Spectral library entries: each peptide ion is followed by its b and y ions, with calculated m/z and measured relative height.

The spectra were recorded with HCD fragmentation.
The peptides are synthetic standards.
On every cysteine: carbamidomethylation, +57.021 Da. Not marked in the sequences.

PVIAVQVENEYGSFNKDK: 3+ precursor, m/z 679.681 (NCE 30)
1557.7180   0.04 = y13,
1429.6594   0.13 = y12,
1330.5909   0.23 = y11,
1201.5483   0.24 = y10,
1087.5055   0.10 = y9,
1079.5731   0.10 = b10,
970.4916   0.22 = y17++,
958.4629   0.37 = y8,
920.9574   0.70 = y16++,
864.4154   0.53 = y15++,
836.4876   0.08 = b8,
828.8969   0.30 = y14++,
795.3995   0.53 = y7,
779.3626   0.26 = y13++,
738.3781   0.12 = y6,
715.3333   0.10 = y12++,
707.4450   0.16 = b7,
665.7991   0.08 = y11++,
651.3461   0.15 = y5,
608.3766   0.32 = b6,
601.2778   0.15 = y10++,
504.2776   0.14 = y4,
480.3181   0.24 = b5,
479.7351   0.16 = y8++,
390.2347   0.07 = y3,
381.2496   0.41 = b4,
310.2125   0.30 = b3,
262.1397   0.11 = y2,
197.1284   1.00 = b2,
147.1128   0.20 = y1

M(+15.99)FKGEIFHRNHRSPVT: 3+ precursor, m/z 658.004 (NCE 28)
912.9844   0.13 = y15++,
839.4503   0.70 = y14++,
775.4028   1.00 = y13++,
746.8920   0.05 = y12++,
682.3707   0.17 = y11++,
625.8287   0.12 = y10++,
423.2061   0.04 = b3,
295.1111   0.09 = b2,
120.0655   0.07 = y1

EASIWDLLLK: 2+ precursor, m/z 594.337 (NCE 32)
1058.6245   0.01 = y9,
987.5873   0.23 = y8,
900.5553   0.11 = y7,
787.4713   1.00 = y6,
601.3920   0.30 = y5,
486.3650   0.22 = y4,
401.2031   0.01 = b4,
373.2809   0.13 = y3,
288.1190   0.09 = b3,
260.1969   0.21 = y2,
201.0870   0.14 = b2,
147.1128   0.13 = y1